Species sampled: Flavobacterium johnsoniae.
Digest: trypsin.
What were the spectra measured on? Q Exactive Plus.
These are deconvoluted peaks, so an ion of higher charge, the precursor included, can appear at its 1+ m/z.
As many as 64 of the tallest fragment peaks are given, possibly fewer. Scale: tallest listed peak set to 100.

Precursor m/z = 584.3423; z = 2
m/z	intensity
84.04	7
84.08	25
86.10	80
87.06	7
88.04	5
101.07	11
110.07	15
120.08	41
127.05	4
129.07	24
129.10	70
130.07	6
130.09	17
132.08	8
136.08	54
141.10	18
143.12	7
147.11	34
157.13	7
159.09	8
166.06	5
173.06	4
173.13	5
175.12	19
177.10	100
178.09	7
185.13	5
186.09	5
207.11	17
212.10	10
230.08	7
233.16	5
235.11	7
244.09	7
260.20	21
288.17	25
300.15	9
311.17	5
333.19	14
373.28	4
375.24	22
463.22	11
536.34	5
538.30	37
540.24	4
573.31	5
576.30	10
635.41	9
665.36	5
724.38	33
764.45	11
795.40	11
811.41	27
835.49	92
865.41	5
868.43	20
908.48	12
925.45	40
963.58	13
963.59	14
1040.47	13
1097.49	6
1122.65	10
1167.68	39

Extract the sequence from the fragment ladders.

The neutral mass calculated from the precursor m/z 584.3423 and charge 2+ is 1166.670 Da.

The y-ion series, read from the C-terminus, with a start of 19.018 (water plus a proton):
y1 147.11: +128.09 = K
y2 260.20: +113.09 = L/I
y3 373.28: +113.08 = L/I
y4 536.34: +163.06 = Y
y5 635.41: +99.07 = V
y6 764.45: +129.04 = E
y7 835.49: +71.04 = A
y8 963.58: +128.09 = K
Difference between MH+ and the last y ion: 204.10 = maybe F + G; order not shown

b fragments, read from the N-terminus, starting with one proton (1.007):
b? 333.19: +332.18 = an open gap
b? 795.40: +462.21 = an open gap
b? 908.48: +113.08 = L/I
What is left from the last b ion to MH+ less water: 241.19 = maybe K + L/I; order not shown

Together the steps give (204.10 Da)KAEVYLLK, with each open stretch written as its mass. L is written for L/I.

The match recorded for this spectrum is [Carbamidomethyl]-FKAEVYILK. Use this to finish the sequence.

Gap 204.10 -> [Carbamidomethyl]-F (204.090)
Its calculated mass is 1166.670 Da, and the precursor gives 1166.670.

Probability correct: 0.85
Interpreted peaks: 177.10 (a1), 835.49 (y7), 86.10 (imm(L/I)), 129.10 (y1-H2O), 136.08 (imm(Y)), 120.08 (imm(F)), 1167.68 (parent), 147.11 (y1), 84.08 (imm(K-NH3)), 260.20 (y2), 130.09 (y1-NH3), 333.19 (b2), 963.58 (y8), 908.48 (b7), 463.22 (internal AEVY), 795.40 (b6), 764.45 (y6), 300.15 (internal AEV), 635.41 (y5), 84.04 (imm(E-H2O)), 536.34 (y4), 373.28 (y3)